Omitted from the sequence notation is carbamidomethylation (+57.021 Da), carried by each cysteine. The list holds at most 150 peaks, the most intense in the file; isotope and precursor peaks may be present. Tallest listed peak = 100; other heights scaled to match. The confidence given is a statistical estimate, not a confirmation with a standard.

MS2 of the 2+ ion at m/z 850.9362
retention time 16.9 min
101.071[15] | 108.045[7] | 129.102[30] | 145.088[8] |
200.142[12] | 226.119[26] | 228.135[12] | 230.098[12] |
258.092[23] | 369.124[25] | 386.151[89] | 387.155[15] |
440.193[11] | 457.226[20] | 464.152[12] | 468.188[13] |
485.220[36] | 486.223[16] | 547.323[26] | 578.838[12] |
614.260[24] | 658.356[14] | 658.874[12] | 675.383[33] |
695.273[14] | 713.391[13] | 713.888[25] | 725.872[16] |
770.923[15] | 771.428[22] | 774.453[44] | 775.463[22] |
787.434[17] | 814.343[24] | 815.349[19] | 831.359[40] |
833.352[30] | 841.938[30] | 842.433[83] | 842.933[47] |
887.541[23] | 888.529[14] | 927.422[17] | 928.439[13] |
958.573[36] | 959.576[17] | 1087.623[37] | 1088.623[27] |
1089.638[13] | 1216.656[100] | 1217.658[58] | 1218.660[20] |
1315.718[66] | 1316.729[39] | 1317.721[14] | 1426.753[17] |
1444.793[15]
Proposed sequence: CPQVEEAIVQSGQKK
Assignment confidence: 99%
Competing matches: n/a
Chemical formula: C71H121N21O25S; Monoisotopic mass: 1699.8563 Da; Mass error: +0.9 ppm; Bonds covered: 10 of 14; Protein match: Guanine nucleotide-binding protein-like 3 (GNL3, Q9BVP2)
Fragment assignments: 101.071 -> immonium Q; 129.102 -> y1-H2O; 200.142 -> internal QV-CO; 226.119 -> internal PQ; 228.135 -> internal QV; 230.098 -> a2; 258.092 -> b2; 369.124 -> b3-NH3; 386.151 -> b3; 387.155 -> b3 M+1; 457.226 -> a4; 468.188 -> b4-NH3; 485.220 -> b4; 486.223 -> internal QVEE; 547.323 -> y5; 614.260 -> b5; 675.383 -> y6; 713.391 -> y13-H2O²⁺; 713.888 -> y13-NH3²⁺; 770.923 -> y14²⁺; 771.428 -> y14²⁺ M+1; 774.453 -> y7; 775.463 -> y7 M+1; 814.343 -> b7; 815.349 -> b7 M+1; 841.938 -> p-H2O²⁺; 842.433 -> p-NH3²⁺; 842.933 -> p-NH3²⁺ M+1; 887.541 -> y8; 927.422 -> b8; 958.573 -> y9; 959.576 -> y9 M+1; 1087.623 -> y10; 1088.623 -> y10 M+1; 1216.656 -> y11; 1217.658 -> y11 M+1; 1218.660 -> y11 M+2; 1315.718 -> y12; 1316.729 -> y12 M+1; 1317.721 -> y12 M+2; 1426.753 -> y13-NH3

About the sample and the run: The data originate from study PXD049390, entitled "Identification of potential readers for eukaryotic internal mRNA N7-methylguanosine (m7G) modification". The biological source of the sample is Homo sapiens. Conditions of this sample: strain: HepG2; material: cell lysate; extract: biotinylated RNA probe streptavidin pull-down; fraction: gel band 05. The enzyme used for digestion was trypsin. Analysis was carried out on Orbitrap Fusion Lumos.